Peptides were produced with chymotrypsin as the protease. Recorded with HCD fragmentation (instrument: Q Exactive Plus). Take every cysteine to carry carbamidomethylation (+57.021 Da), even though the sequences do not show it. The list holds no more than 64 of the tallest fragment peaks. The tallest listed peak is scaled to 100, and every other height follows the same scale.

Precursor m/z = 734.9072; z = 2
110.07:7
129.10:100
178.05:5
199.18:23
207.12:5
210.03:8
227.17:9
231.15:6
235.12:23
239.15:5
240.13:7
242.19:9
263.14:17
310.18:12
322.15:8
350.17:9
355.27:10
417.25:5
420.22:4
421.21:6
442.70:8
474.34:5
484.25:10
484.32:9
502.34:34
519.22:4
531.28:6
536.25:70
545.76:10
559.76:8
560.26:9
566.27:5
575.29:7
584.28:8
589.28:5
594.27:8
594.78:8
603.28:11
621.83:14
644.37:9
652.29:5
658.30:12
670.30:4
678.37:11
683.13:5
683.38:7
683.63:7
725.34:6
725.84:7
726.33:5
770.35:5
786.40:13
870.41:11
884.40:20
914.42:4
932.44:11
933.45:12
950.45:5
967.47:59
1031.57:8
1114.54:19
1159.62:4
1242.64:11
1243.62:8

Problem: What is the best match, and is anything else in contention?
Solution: ILKFPHSAHQKY (99%)

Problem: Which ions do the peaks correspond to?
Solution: 110.07: imm H, 199.18: a2, 227.17: b2, 310.18: y2, 322.15: internal PHS, 355.27: b3, 420.22: y3-H2O, 421.21: y3-NH3, 474.34: a4, 484.25: y8²⁺, 502.34: b4, 575.29: y4, 621.83: y10²⁺, 644.37: b11²⁺, 658.30: internal PHSAHQ, 678.37: y11²⁺, 870.41: y7, 950.45: y8-NH3, 967.47: y8, 1031.57: b9, 1114.54: y9, 1159.62: b10, 1242.64: y10
Another precursor seems to contribute: RYTDPHNPHSPF/2 at m/z 734.34, with 263.14: y2, 350.17: y3, 536.25: b4, 584.28: y5, 884.40: b7, 932.44: y8